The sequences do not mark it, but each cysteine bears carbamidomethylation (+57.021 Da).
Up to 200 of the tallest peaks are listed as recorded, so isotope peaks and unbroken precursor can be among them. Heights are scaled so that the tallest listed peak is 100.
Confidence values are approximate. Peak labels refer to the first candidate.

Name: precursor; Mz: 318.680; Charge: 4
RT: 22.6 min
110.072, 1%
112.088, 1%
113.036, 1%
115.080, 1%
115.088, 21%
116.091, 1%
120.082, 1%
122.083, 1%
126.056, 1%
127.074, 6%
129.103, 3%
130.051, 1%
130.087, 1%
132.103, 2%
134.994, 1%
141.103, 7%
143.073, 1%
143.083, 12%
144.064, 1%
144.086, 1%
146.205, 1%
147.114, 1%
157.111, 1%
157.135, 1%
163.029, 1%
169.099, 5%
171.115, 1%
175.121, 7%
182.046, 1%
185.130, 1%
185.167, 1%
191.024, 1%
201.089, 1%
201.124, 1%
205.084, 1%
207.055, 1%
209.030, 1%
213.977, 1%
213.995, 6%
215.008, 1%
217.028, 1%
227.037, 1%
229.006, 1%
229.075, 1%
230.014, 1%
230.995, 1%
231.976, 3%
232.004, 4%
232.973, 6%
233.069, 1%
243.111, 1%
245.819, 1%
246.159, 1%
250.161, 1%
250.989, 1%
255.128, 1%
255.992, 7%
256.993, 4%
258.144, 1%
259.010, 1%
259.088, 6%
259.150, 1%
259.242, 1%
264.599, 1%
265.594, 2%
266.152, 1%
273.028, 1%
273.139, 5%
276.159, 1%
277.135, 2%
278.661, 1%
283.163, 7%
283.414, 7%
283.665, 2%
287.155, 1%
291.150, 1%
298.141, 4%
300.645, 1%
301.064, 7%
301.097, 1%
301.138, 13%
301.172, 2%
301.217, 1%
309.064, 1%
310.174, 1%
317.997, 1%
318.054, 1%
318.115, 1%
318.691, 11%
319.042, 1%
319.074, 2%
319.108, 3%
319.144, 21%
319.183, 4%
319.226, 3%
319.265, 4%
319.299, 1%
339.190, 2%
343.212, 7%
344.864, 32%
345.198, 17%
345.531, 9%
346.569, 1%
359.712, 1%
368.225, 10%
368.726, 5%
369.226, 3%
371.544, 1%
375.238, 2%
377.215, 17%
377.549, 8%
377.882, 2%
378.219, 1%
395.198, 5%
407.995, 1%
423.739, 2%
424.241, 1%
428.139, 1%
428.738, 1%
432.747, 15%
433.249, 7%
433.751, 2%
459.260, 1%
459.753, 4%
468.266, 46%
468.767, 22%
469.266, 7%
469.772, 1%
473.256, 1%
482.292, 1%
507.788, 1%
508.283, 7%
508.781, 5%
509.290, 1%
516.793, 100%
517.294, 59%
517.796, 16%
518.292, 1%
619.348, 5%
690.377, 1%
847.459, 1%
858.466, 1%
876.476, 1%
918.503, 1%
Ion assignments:
- y1, 175.121
- y2, 246.159
- y3, 343.212
- y4^2, 250.161
- y6^2, 368.225
- y6^3, 245.819
- y7^2, 432.747
- y8^2, 468.266
- y9^2, 516.793
- y9^3, 344.864
- y10^3, 377.215
- y10^4, 283.163
- b2, 143.083
- y1-H2O, 157.111
- y4-NH3, 482.292
- y5-NH3, 619.348
- y5-NH3^2, 310.174
- y6-NH3^2, 359.712
- y7-NH3, 847.459
- y7-H2O^2, 423.739
- y8-NH3, 918.503
- y8-H2O^2, 459.260
- y8-NH3^2, 459.753
- y9-H2O^2, 507.788
- y9-NH3^2, 508.283
- a2, 115.088
- AP-CO internal, 141.103
- AP internal, 169.099
- AE internal, 201.089
- APP internal, 266.152
- PAE internal, 298.141
- PPAE internal, 395.198
- PAEVHR internal, 690.377
- Imm-H, 110.072
- Imm-R-NH3, 112.088
- a2 iso1, 116.091
- b2 iso1, 144.086
- y10^4 iso1, 283.414
- y10^4 iso2, 283.665
- y9^3 iso1, 345.198
- y9^3 iso2, 345.531
- y6^2 iso1, 368.726
- y6^2 iso2, 369.226
- y10^3 iso1, 377.549
- y10^3 iso2, 377.882
- y10^3 iso3, 378.219
- y7-H2O^2 iso1, 424.241
- y7^2 iso1, 433.249
- y7^2 iso2, 433.751
- y8^2 iso1, 468.767
- y8^2 iso2, 469.266
- y8^2 iso3, 469.772
- y9-NH3^2 iso1, 508.781
- y9^2 iso1, 517.294
- y9^2 iso2, 517.796
Call: AAPPAEVHRPAR (0.90)
PTMs: none; Molecular formula: C55H90N20O15; Precursor neutral mass: 1270.691 Da; Residues whose order the peaks leave open: V7-H8

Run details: The biological material was derived from Homo sapiens. Spectra were acquired by HCD fragmentation.